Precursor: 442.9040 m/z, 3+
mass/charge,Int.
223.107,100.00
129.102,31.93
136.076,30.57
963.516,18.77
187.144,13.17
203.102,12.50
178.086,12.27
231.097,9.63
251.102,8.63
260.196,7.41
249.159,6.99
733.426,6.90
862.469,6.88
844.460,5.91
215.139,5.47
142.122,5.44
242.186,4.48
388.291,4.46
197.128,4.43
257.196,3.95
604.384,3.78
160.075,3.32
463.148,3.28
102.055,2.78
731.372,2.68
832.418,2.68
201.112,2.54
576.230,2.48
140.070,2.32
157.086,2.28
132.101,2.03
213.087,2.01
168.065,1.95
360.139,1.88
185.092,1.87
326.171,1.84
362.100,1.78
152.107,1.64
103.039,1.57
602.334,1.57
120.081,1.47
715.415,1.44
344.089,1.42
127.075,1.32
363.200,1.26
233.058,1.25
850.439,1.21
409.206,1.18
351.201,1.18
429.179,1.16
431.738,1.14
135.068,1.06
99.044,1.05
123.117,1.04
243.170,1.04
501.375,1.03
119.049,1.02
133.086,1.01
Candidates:
* SYITEECLKKL, 99%
PTMs: none | Precursor error: +0.1 ppm | Explained intensity: 73% | Cleavages seen: 9 of 10 | Protein: Ubiquitin-protein ligase E3C (UBE3C, Q15386) | Species: Homo sapiens | Precursor neutral mass: 1325.690 Da | Residues whose order the peaks leave open: S1-Y2
Peaks accounted for:
102.06  immonium E
132.10  y1
136.08  immonium Y
187.14  int(IT-CO)
197.13  int(IT-H2O)
203.10  int(TE-CO)
213.09  int(TE-H2O)
215.14  int(IT)
223.11  a2
231.10  int(TE)
233.06  int(EC)
242.19  y2-H2O
243.17  y2-NH3
251.10  b2
257.20  int(KK)
260.20  y2
344.09  int(EEC-H2O)
360.14  int(TEE)
362.10  int(EEC)
388.29  y3
431.74  y7^2
463.15  int(TEEC)
501.38  y4
604.38  y5
715.42  y6-H2O
733.43  y6
844.46  y7-H2O
862.47  y7
963.52  y8

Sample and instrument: Source species: Homo sapiens. The samples were not digested with a protease. MS/MS acquired on Q Exactive.